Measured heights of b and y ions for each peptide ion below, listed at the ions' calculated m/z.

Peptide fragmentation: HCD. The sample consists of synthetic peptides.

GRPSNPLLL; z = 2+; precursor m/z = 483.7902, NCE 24
132.1019	90	y1
214.1299	20	b2
245.1860	390	y2
256.6324	10	b5++
305.1588	639	b6++
361.7008	849	b7++
418.2429	999	b8++
455.3228	60	y4
512.2576	430	b5
722.3944	949	b7
753.4505	10	y7
835.4785	190	b8

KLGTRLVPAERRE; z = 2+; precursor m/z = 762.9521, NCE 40
148.0604	77	y1
242.1863	77	b2
304.1616	461	y2
460.2627	179	y3
556.3566	205	b5
611.3749	205	b11++
669.4406	77	b6
689.4255	999	b12++
757.3951	102	y6
768.5090	205	b7
856.4636	51	y7
936.5989	51	b9
969.5476	51	y8
1065.6415	282	b10
1221.7427	77	b11

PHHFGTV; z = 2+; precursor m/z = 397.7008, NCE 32
110.0706	460	Imm-H
118.0863	430	y1
219.1339	320	y2
235.1190	999	b2
260.1268	70	b4++
276.1554	20	y3
288.6375	310	b5++
339.1613	90	b6++
349.1745	10	y6++
372.1779	649	b3
519.2463	70	b4
560.2827	140	y5
576.2678	190	b5
677.3154	80	b6
697.3416	130	y6

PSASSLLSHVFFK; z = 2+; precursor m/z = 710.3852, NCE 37
147.1128	780	y1
185.0921	999	b2
256.1292	312	b3
294.1812	780	y2
343.1612	343	b4
440.7298	375	b9++
441.2496	843	y3
540.3181	453	y4
677.3770	531	y5
764.4090	640	y6
877.4930	546	y7
880.4523	297	b9
990.5771	359	y8
1077.6091	359	y9
1164.6411	265	y10
1322.7103	375	y12

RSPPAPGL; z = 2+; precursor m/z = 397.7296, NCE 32
132.1019	60	y1
189.1234	40	y2
219.6266	10	b4++
244.1404	110	b2
286.1761	569	y3
341.1932	30	b3
438.2459	50	b4
509.2831	999	b5
663.3573	120	b7